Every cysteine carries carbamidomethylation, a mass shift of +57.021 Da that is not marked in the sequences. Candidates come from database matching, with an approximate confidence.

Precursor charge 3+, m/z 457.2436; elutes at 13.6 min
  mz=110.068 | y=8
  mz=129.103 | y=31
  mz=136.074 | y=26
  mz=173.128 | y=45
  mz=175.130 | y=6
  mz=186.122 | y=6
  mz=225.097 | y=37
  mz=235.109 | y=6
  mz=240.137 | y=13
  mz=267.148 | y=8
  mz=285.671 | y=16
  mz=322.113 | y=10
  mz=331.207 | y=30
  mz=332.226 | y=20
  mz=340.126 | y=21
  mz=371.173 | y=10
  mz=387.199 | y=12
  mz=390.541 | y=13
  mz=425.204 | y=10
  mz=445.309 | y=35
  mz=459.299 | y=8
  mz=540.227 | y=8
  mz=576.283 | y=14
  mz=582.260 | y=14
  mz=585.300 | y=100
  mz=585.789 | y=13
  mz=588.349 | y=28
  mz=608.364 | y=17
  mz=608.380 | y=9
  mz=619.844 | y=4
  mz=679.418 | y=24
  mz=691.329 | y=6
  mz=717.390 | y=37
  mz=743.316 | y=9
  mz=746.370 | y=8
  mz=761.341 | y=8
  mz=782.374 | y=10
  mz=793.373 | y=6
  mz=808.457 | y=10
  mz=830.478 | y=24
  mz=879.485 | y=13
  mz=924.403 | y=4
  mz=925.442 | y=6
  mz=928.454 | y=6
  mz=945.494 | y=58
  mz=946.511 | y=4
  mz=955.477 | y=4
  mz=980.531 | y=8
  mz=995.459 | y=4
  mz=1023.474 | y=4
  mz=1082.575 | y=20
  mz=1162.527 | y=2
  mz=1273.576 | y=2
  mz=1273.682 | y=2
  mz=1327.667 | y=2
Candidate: SISHDIEEKGVR 99%
Elemental formula: C57H96N18O21
Error: +6.7 ppm
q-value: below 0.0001
Measured neutral mass: 1368.709 Da
Assignments:
  mz=110.068 | y=8 | ion=immonium H
  mz=129.103 | y=31 | ion=unknown
  mz=136.074 | y=26 | ion=unknown
  mz=173.128 | y=45 | ion=a(2)
  mz=175.130 | y=6 | ion=unknown
  mz=186.122 | y=6 | ion=internal KG
  mz=225.097 | y=37 | ion=internal SH
  mz=235.109 | y=6 | ion=unknown
  mz=240.137 | y=13 | ion=unknown
  mz=267.148 | y=8 | ion=unknown
  mz=285.671 | y=16 | ion=y(5)-18^2+
  mz=322.113 | y=10 | ion=internal SHD-18
  mz=331.207 | y=30 | ion=y(3)
  mz=332.226 | y=20 | ion=unknown
  mz=340.126 | y=21 | ion=internal SHD
  mz=371.173 | y=10 | ion=unknown
  mz=387.199 | y=12 | ion=unknown
  mz=390.541 | y=13 | ion=unknown
  mz=425.204 | y=10 | ion=unknown
  mz=445.309 | y=35 | ion=unknown
  mz=459.299 | y=8 | ion=y(4)
  mz=540.227 | y=8 | ion=unknown
  mz=576.283 | y=14 | ion=y(10)-18^2+
  mz=582.260 | y=14 | ion=unknown
  mz=585.300 | y=100 | ion=y(10)^2+
  mz=585.789 | y=13 | ion=unknown
  mz=588.349 | y=28 | ion=y(5)
  mz=608.364 | y=17 | ion=unknown
  mz=608.380 | y=9 | ion=unknown
  mz=619.844 | y=4 | ion=unknown
  mz=679.418 | y=24 | ion=unknown
  mz=691.329 | y=6 | ion=unknown
  mz=717.390 | y=37 | ion=y(6)
  mz=743.316 | y=9 | ion=unknown
  mz=746.370 | y=8 | ion=unknown
  mz=761.341 | y=8 | ion=unknown
  mz=782.374 | y=10 | ion=b(7)
  mz=793.373 | y=6 | ion=unknown
  mz=808.457 | y=10 | ion=unknown
  mz=830.478 | y=24 | ion=y(7)
  mz=879.485 | y=13 | ion=unknown
  mz=924.403 | y=4 | ion=unknown
  mz=925.442 | y=6 | ion=unknown
  mz=928.454 | y=6 | ion=unknown
  mz=945.494 | y=58 | ion=y(8)
  mz=946.511 | y=4 | ion=unknown
  mz=955.477 | y=4 | ion=unknown
  mz=980.531 | y=8 | ion=unknown
  mz=995.459 | y=4 | ion=unknown
  mz=1023.474 | y=4 | ion=unknown
  mz=1082.575 | y=20 | ion=y(9)
  mz=1162.527 | y=2 | ion=unknown
  mz=1273.576 | y=2 | ion=unknown
  mz=1273.682 | y=2 | ion=unknown
  mz=1327.667 | y=2 | ion=unknown

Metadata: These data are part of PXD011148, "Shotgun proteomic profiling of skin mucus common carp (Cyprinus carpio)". Sample organism: Cyprinus carpio. The sample: material: skin mucus; treatment: Ichthyophthirius multifiliis exposure by cohabitation; time: 1 day post-exposure; group: exposed 1 day. Enzyme: trypsin. Instrument for these spectra: TripleTOF 5600.